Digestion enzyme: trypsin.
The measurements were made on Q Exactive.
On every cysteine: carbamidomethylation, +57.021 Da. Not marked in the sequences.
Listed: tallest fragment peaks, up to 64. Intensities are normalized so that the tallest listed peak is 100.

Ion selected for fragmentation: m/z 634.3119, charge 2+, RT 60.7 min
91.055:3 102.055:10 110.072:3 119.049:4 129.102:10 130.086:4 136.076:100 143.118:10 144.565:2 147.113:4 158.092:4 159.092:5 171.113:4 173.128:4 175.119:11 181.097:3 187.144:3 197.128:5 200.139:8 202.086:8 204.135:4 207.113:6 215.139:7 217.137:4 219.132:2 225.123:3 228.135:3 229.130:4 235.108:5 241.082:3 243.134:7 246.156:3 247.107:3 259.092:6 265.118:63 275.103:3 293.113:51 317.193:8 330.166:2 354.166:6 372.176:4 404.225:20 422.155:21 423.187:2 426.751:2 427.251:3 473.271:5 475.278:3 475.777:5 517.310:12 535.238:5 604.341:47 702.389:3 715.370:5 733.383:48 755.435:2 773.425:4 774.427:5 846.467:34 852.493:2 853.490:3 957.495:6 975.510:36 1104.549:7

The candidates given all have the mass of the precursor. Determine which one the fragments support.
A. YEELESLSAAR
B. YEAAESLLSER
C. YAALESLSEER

Answer: A
b and y ions matched: 13 for A, 4 for B and 3 for C.

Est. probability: 99%
Peak labels:
immonium Y 136.076
a2+ 265.118
b2+ 293.113
y7+ 733.383
y6+ 604.341
y9+ 975.510
y8+ 846.467
b3+ 422.155
y4+ 404.225
y5+ 517.310
y1+ 175.119
immonium E 102.055
y3+ 317.193
int. EL-CO 215.139
int. EL 243.134
y10+ 1104.549
int. EEL-H2O 354.166
y9-H2O+ 957.495
int. EE 259.092
b4+ 535.238
y7-H2O+ 715.370
int. EEL 372.176
y1-NH3+ 158.092
y2-NH3+ 229.130
int. EE-H2O 241.082
int. EL-H2O 225.123
y2+ 246.156
b2-H2O+ 275.103
int. LES 330.166